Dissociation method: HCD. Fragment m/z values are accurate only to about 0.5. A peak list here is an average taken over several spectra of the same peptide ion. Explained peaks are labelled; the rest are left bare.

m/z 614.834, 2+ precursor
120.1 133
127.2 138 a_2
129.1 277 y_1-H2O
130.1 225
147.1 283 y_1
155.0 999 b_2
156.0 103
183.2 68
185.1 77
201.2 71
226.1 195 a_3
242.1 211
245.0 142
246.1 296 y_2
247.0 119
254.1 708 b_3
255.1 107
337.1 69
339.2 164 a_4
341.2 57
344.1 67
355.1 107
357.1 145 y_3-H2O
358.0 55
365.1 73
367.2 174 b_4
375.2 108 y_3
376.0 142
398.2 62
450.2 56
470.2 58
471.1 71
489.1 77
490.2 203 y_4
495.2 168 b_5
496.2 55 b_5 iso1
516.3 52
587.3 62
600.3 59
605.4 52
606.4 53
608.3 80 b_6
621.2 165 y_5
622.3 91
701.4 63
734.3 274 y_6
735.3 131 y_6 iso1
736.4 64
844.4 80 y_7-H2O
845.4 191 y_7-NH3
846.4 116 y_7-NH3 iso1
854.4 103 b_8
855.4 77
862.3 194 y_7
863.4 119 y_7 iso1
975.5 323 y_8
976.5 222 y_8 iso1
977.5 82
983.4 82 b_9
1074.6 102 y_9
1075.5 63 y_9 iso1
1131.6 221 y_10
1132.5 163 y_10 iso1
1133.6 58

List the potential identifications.
  PGVLQLMDEVK, confident, 99%

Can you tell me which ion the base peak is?
The ion b_2 gives the peak at m/z 155.0; it corresponds to the first 2 residues (PG), charge 1+.

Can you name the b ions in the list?
b2, b3, b4, b5, b6, b8 and b9.